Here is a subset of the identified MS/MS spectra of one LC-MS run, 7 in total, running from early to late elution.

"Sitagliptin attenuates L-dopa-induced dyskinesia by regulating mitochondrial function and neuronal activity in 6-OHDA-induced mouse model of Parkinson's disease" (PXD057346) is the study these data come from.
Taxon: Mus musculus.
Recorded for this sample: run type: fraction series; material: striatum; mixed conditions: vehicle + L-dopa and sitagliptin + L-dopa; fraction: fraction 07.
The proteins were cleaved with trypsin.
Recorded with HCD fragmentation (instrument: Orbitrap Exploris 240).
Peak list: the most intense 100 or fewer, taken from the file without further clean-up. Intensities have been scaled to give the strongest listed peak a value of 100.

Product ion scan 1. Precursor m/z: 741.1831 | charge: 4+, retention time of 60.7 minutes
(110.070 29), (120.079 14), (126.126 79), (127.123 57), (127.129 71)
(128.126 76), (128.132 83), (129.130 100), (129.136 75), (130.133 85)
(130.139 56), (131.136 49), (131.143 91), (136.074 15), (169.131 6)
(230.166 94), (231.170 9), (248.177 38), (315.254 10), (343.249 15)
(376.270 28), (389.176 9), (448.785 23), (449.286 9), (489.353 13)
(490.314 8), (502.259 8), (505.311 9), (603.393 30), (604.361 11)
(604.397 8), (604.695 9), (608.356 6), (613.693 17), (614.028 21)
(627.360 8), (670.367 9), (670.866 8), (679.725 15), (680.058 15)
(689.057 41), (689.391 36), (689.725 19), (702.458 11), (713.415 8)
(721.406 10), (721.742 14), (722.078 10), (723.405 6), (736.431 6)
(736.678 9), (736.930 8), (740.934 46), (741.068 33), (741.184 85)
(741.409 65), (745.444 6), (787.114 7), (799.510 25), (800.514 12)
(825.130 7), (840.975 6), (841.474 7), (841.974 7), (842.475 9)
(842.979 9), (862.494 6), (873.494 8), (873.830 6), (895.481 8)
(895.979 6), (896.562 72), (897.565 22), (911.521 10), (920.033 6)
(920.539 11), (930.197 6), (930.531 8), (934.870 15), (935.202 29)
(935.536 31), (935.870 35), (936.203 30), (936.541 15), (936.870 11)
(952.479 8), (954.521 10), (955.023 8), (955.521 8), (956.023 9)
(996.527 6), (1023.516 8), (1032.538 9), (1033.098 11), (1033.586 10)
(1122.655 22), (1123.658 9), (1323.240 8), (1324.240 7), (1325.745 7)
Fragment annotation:
y1 +K[+229.1629] 376.270
y2 +L 489.353
y3 +N 603.393
y4 +V 702.458
y5 +P 799.510
y6 +P 896.562
y6^2+ 448.785
y8 +PE 1122.655
y18^3+ 873.494
b1 +[+229.1629]-L 343.249
b2 +F 490.314
b7 952.479
b8 +A 1023.516
b11^2+ +TK[+229.1629]K[+229.1629] 920.033
b11^3+ 613.693
b13^3+ +PE 689.057
b14^3+ +P 721.406
b18^3+ 862.494
b11-NH3^2+ 911.521
a1 315.254
precursor-H2O^4+ 736.431
precursor-NH3^4+ 736.678
precursor^4+ 740.934
imm(F) 120.079
tag ion 230.166
reporter 126.126
reporter 127.123
reporter 127.129
reporter 128.126
reporter 128.132
reporter 129.130
reporter 129.136
reporter 130.133
reporter 130.139
reporter 131.136
reporter 131.143
tag ion isotope 231.170
y6^2+ isotope 449.286
y3 isotope 604.397
b11^3+ isotope 614.028
b13^3+ isotope 689.391
b13^3+ 2nd isotope 689.725
b14^3+ isotope 721.742
b14^3+ 2nd isotope 722.078
precursor-NH3^4+ isotope 736.930
precursor^4+ isotope 741.184
y5 isotope 800.514
y18^3+ isotope 873.830
y6 isotope 897.565
b11^2+ isotope 920.539
y8 isotope 1123.658
Peptide candidates:
#1 [+229.1629]-LFSSSSNATK[+229.1629]K[+229.1629]PEPPVNLK[+229.1629] at M+1: 0.99

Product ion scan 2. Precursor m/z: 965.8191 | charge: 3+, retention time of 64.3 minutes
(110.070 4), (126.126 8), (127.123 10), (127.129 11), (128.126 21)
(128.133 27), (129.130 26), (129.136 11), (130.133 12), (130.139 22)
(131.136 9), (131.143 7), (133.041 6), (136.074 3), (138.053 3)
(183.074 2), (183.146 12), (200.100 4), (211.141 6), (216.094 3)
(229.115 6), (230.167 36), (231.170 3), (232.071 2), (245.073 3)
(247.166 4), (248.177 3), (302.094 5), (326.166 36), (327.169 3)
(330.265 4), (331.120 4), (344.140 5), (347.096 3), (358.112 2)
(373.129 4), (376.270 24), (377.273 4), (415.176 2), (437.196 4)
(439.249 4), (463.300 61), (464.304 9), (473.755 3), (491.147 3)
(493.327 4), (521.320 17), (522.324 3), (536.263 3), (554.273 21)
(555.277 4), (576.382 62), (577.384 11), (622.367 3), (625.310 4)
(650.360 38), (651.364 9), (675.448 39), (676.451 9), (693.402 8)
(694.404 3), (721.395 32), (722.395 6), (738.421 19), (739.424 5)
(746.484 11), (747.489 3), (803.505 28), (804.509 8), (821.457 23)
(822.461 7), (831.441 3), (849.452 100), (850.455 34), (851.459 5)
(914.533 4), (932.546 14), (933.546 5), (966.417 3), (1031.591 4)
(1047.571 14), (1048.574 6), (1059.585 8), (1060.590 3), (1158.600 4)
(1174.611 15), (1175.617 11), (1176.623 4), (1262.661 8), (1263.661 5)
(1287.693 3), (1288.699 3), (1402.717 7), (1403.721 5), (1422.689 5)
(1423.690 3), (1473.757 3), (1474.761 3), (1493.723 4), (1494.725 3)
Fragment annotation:
y1 +K[+229.1629] 376.270
y2 +S 463.300
y3 +I 576.382
y4 +V 675.448
y5 +A 746.484
y6 +G 803.505
y7 +E 932.546
y8 +D 1047.571
y10 +SQ 1262.661
y11 +C[+57.0215] 1422.689
y12 +A 1493.723
b2 +K[+229.1629]Y 521.320
b3 +E 650.360
b4 +A 721.395
b5 +Q 849.452
b6^2+ +P 473.755
b7 +L 1059.585
b8 +D 1174.611
b9 +L 1287.693
b10 +D 1402.717
b11 +A 1473.757
y7-H2O 914.533
y9-NH3 1158.600
b5-H2O 831.441
a1 330.265
a2 493.327
a3 622.367
a4 693.402
a5 821.457
a7 1031.591
internal PL-CO 183.146
internal AQ 200.100
internal PL 211.141
internal SQ 216.094
internal LD 229.115
internal AC[+57.0215] 232.071
internal DE 245.073
internal DEG 302.094
internal PLD 326.166
internal SQD 331.120
internal DLD 344.140
internal DAC[+57.0215] 347.096
internal QDE 373.129
internal DLDA 415.176
internal PLDL 439.249
internal C[+57.0215]SQD 491.147
internal PLDLD 554.273
internal PLDLDA 625.310
imm(C(cam)) 133.041
imm(Y) 136.074
tag ion 230.167
reporter 126.126
reporter 127.123
reporter 127.129
reporter 128.126
reporter 128.133
reporter 129.130
reporter 129.136
reporter 130.133
reporter 130.139
reporter 131.136
reporter 131.143
tag ion isotope 231.170
internal PLD isotope 327.169
y1 isotope 377.273
y2 isotope 464.304
b2 isotope 522.324
internal PLDLD isotope 555.277
y3 isotope 577.384
b3 isotope 651.364
y4 isotope 676.451
a4 isotope 694.404
b4 isotope 722.395
y5 isotope 747.489
y6 isotope 804.509
a5 isotope 822.461
b5 isotope 850.455
b5 2nd isotope 851.459
y7 isotope 933.546
y8 isotope 1048.574
b7 isotope 1060.590
b8 isotope 1175.617
b8 2nd isotope 1176.623
y10 isotope 1263.661
b9 isotope 1288.699
b10 isotope 1403.721
y11 isotope 1423.690
b11 isotope 1474.761
y12 isotope 1494.725
Peptide candidates:
#1 K[+229.1629]YEAQPLDLDAC[+57.0215]SQDEGAVISK[+229.1629]: 0.99

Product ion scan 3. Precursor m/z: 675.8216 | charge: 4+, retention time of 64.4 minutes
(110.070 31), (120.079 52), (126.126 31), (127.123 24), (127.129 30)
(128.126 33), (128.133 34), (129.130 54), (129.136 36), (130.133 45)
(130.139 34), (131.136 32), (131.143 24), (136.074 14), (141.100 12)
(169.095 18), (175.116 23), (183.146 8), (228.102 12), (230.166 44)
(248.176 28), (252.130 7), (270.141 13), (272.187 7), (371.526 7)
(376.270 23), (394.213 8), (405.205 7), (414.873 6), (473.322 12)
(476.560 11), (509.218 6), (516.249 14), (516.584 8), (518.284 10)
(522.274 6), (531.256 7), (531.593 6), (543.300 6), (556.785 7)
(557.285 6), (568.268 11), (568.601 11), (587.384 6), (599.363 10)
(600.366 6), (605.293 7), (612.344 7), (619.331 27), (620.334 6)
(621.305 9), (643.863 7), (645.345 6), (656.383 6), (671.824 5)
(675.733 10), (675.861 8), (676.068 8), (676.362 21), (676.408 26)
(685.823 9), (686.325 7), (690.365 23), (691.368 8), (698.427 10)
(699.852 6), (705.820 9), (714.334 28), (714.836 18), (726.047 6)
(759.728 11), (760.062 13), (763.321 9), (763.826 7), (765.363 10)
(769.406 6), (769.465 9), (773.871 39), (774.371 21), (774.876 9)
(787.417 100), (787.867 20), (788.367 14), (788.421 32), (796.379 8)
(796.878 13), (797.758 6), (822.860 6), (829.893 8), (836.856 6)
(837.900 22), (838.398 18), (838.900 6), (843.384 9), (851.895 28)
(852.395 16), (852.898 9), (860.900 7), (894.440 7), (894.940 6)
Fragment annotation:
y1 +R 175.116
y3 +TE 405.205
y4 +I 518.284
y5 +T 619.331
y6 +A 690.365
y7 +P 787.417
y7^2+ 394.213
b6^2+ 522.274
b10^2+ 763.321
b10^3+ 509.218
b11^2+ +F 836.856
y7-H2O 769.406
b7-H3PO4^2+ 556.785
b8-H3PO4^2+ 621.305
b9-H3PO4^2+ 685.823
b10-H3PO4^2+ 714.334
b11-H3PO4^2+ 787.867
b12-H3PO4^2+ 851.895
internal PAT-H2O 252.130
internal PAT 270.141
imm(F) 120.079
tag ion 230.166
reporter 126.126
reporter 127.123
reporter 127.129
reporter 128.126
reporter 128.133
reporter 129.130
reporter 129.136
reporter 130.133
reporter 130.139
reporter 131.136
reporter 131.143
b7-H3PO4^2+ isotope 557.285
y5 isotope 620.334
b9-H3PO4^2+ isotope 686.325
y6 isotope 691.368
b10-H3PO4^2+ isotope 714.836
b10^2+ isotope 763.826
b11-H3PO4^2+ isotope 788.367
y7 isotope 788.421
b12-H3PO4^2+ isotope 852.395
b12-H3PO4^2+ 2nd isotope 852.898
Peptide candidates:
#1 [+229.1629]-GWRREES[+79.9663]EEGFQIPATITER: 0.98

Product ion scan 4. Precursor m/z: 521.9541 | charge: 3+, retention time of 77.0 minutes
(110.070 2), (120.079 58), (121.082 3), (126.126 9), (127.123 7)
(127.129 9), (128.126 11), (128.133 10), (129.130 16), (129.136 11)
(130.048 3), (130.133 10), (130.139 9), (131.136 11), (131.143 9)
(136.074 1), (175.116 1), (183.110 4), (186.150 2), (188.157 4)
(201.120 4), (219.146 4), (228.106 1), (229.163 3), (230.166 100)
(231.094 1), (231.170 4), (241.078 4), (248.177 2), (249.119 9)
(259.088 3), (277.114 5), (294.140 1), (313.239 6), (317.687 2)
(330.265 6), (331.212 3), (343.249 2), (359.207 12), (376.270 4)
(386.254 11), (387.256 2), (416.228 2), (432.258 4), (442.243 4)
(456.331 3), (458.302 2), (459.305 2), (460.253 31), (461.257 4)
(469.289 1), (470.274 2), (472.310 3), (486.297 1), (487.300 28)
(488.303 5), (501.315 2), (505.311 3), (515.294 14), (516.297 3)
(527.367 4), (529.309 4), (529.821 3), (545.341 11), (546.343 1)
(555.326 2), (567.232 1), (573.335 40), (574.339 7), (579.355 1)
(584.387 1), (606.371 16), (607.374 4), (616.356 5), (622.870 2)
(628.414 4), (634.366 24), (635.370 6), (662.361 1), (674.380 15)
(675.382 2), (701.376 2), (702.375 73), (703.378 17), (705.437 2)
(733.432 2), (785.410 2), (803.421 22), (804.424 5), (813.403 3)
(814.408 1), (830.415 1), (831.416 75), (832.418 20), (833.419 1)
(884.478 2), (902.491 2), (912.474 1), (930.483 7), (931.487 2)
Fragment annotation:
y1 +K[+229.1629] 376.270
y2 +E[-18.0106] 487.300
y3 +F 634.366
y3^2+ 317.687
y4 +V 733.432
b1 +[+229.1629]-E 359.207
b2 +T 460.253
b3 +L 573.335
b4 +E 702.375
b5 +E 831.416
b6 +V 930.483
y2-H2O 469.289
y2-NH3 470.274
y3-H2O 616.356
b2-H2O 442.243
b3-H2O 555.326
b5-H2O 813.403
b6-H2O 912.474
a1 331.212
a2 432.258
a3 545.341
a4 674.380
a5 803.421
a6 902.491
internal EE-CO 231.094
internal EE-H2O 241.078
internal EE 259.088
imm(F) 120.079
tag ion 230.166
reporter 126.126
reporter 127.123
reporter 127.129
reporter 128.126
reporter 128.133
reporter 129.130
reporter 129.136
reporter 130.133
reporter 130.139
reporter 131.136
reporter 131.143
imm(F) isotope 121.082
tag ion isotope 231.170
b2 isotope 461.257
y2 isotope 488.303
a3 isotope 546.343
b3 isotope 574.339
y3 isotope 635.370
a4 isotope 675.382
b4 isotope 703.378
a5 isotope 804.424
b5-H2O isotope 814.408
b5 isotope 832.418
b5 2nd isotope 833.419
b6 isotope 931.487
Peptide candidates:
#1 [+229.1629]-ETLEEVFE[-18.0106]K[+229.1629]: 0.90

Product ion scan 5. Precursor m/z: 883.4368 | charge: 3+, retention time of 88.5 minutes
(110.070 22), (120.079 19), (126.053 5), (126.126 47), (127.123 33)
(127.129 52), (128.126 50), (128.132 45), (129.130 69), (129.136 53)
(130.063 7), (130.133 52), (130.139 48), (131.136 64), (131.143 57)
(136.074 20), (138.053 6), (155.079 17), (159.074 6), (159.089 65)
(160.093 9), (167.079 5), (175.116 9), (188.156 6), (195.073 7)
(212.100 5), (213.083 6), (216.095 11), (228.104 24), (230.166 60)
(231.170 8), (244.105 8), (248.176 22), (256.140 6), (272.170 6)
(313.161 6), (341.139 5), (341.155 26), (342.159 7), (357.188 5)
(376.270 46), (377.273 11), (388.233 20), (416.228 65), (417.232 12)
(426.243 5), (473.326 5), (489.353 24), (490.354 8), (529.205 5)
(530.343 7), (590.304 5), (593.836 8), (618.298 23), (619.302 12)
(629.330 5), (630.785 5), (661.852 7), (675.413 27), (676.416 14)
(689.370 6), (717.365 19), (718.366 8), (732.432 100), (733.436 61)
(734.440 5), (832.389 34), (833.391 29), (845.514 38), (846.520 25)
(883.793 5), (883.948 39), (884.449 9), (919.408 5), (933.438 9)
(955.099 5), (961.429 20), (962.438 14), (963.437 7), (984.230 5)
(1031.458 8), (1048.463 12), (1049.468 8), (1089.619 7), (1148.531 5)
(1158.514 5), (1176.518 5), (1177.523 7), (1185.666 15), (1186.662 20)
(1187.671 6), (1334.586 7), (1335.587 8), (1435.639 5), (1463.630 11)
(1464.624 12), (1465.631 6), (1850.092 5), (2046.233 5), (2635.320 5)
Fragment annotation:
y1 +K[+229.1629] 376.270
y2 +L 489.353
y4 +GE 675.413
y5 +G 732.432
y6 +L 845.514
y9 +PGW 1185.666
b2 +[+229.1629]-GE 416.228
b3 +W[+15.9949] 618.298
b4 +V 717.365
b5 +D 832.389
b6 +E 961.429
b7 +S 1048.463
b8 +Q 1176.518
b10 +TG 1334.586
b11 +E 1463.630
b8-H2O 1158.514
a2 388.233
a3 590.304
a4 689.370
a6 933.438
a8 1148.531
a11 1435.639
internal PG 155.079
internal TG 159.074
internal SQ 216.095
internal GW 244.105
internal GEPG 341.139
internal PGW 341.155
internal GWL 357.188
imm(W) 159.089
tag ion 230.166
reporter 126.126
reporter 127.123
reporter 127.129
reporter 128.126
reporter 128.132
reporter 129.130
reporter 129.136
reporter 130.133
reporter 130.139
reporter 131.136
reporter 131.143
imm(W) isotope 160.093
tag ion isotope 231.170
internal PGW isotope 342.159
y1 isotope 377.273
b2 isotope 417.232
y2 isotope 490.354
b3 isotope 619.302
y4 isotope 676.416
b4 isotope 718.366
y5 isotope 733.436
y5 2nd isotope 734.440
b5 isotope 833.391
y6 isotope 846.520
b6 isotope 962.438
b6 2nd isotope 963.437
b7 isotope 1049.468
b8 isotope 1177.523
y9 isotope 1186.662
y9 2nd isotope 1187.671
b10 isotope 1335.587
b11 isotope 1464.624
b11 2nd isotope 1465.631
Peptide candidates:
#1 [+229.1629]-GEW[+15.9949]VDESQTGEPGWLGGELK[+229.1629]: 0.90

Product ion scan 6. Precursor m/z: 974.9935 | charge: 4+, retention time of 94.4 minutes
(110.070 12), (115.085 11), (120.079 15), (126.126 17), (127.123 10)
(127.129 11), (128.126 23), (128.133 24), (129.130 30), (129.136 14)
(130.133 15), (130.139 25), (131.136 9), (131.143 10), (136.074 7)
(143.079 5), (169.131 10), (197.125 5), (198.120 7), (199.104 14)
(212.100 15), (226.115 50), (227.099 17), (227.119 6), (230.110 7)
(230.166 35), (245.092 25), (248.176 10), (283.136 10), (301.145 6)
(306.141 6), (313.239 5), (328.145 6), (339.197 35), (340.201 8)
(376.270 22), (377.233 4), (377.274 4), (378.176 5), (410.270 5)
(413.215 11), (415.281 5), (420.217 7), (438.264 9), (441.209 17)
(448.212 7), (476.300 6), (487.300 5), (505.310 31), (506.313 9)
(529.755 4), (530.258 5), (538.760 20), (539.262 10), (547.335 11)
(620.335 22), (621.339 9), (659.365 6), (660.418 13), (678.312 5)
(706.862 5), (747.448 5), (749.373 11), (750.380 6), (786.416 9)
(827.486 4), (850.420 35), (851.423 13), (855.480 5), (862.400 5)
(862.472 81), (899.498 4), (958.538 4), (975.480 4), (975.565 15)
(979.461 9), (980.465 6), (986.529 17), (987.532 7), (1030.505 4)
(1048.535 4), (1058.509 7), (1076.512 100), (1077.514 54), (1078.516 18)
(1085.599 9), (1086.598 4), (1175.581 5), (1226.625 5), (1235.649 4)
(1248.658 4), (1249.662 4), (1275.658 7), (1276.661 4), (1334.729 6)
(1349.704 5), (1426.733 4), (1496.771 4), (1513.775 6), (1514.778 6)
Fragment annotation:
y1 +K[+229.1629] 376.270
y2 +E 505.310
y3 +D 620.335
y4 +E 749.373
y5 +T 850.420
y6 +E 979.461
y7 +P 1076.512
y7^2+ 538.760
y8 +V 1175.581
y11 +PQL 1513.775
y21^2+ 1426.733
b2 +AA 143.079
b3 +S 230.110
b4 +A 301.145
b5 +F 448.212
y2-H2O 487.300
y7-H2O 1058.509
y7-H2O^2+ 529.755
b3-H2O 212.100
b4-H2O 283.136
b7-H2O 678.312
a2 115.085
a5 420.217
internal SAF 306.141
internal PET 328.145
internal PQL 339.197
internal VPQL 438.264
internal PM[+15.9949]PV 441.209
internal GK[+229.1629]PM[+15.9949] 659.365
imm(F) 120.079
imm(Y) 136.074
tag ion 230.166
reporter 126.126
reporter 127.123
reporter 127.129
reporter 128.126
reporter 128.133
reporter 129.130
reporter 129.136
reporter 130.133
reporter 130.139
reporter 131.136
reporter 131.143
internal PQL isotope 340.201
y1 isotope 377.274
y2 isotope 506.313
y7-H2O^2+ isotope 530.258
y7^2+ isotope 539.262
y3 isotope 621.339
y4 isotope 750.380
y5 isotope 851.423
y6 isotope 980.465
y7 isotope 1077.514
y7 2nd isotope 1078.516
y11 isotope 1514.778
Peptide candidates:
#1 AASAFFTYVSLNQEGK[+229.1629]PM[+15.9949]PVPQLVPETEDEK[+229.1629]: 0.85

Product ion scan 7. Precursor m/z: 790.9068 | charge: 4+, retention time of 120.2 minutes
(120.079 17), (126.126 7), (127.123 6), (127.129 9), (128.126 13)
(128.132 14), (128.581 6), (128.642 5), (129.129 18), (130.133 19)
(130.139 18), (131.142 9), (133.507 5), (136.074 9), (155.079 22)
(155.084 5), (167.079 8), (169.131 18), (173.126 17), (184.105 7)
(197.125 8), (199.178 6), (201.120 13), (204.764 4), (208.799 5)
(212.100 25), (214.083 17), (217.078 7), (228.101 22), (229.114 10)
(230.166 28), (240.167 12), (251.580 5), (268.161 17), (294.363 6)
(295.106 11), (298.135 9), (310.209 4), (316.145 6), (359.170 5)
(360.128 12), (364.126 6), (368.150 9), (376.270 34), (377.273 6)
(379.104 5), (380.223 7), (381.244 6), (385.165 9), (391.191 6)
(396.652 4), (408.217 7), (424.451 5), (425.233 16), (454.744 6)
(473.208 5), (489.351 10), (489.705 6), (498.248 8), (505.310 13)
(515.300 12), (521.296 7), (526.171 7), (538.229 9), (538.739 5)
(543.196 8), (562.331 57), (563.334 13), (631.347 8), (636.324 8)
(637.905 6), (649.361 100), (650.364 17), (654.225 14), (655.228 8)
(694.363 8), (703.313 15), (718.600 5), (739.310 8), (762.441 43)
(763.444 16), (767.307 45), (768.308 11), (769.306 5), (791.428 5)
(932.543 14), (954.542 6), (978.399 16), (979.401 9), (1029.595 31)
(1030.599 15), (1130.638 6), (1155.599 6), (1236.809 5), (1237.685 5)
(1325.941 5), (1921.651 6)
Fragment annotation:
y1 +K[+229.1629] 376.270
y2 +E 505.310
y3 +G 562.331
y4 +S 649.361
y5 +L 762.441
y7 +GI 932.543
y8 +P 1029.595
y8^2+ 515.300
y9 +T 1130.638
b2 +FM[+15.9949] 295.106
b4 +C[+57.0215]A 526.171
b5 +Q 654.225
b6 +L 767.307
b8 +PN 978.399
y4-H2O 631.347
b6-CH4SO 703.313
a6 739.310
internal PG 155.079
internal PV-CO 169.131
internal SI-CO 173.126
internal PN-CO 184.105
internal PV 197.125
internal SI 201.120
internal PN 212.100
internal DT 217.078
internal LD 229.114
internal PGI 268.161
internal LDS-H2O 298.135
internal PVL 310.209
internal LDS 316.145
internal C[+57.0215]AQ 360.128
internal M[+15.9949]C[+57.0215]A 379.104
internal PGIL 381.244
internal PNPV 408.217
internal PVLD 425.233
internal C[+57.0215]AQL 473.208
internal PNPVL 521.296
internal PNPVLD 636.324
imm(F) 120.079
tag ion 230.166
reporter 126.126
reporter 127.123
reporter 127.129
reporter 128.126
reporter 128.132
reporter 129.129
reporter 130.133
reporter 130.139
reporter 131.142
y1 isotope 377.273
y3 isotope 563.334
y4 isotope 650.364
b5 isotope 655.228
y5 isotope 763.444
b6 isotope 768.308
b6 2nd isotope 769.306
b8 isotope 979.401
y8 isotope 1030.599
Peptide candidates:
#1 FM[+15.9949]C[+57.0215]AQLPNPVLDSISIIDTPGILSGEK[+229.1629]: 0.90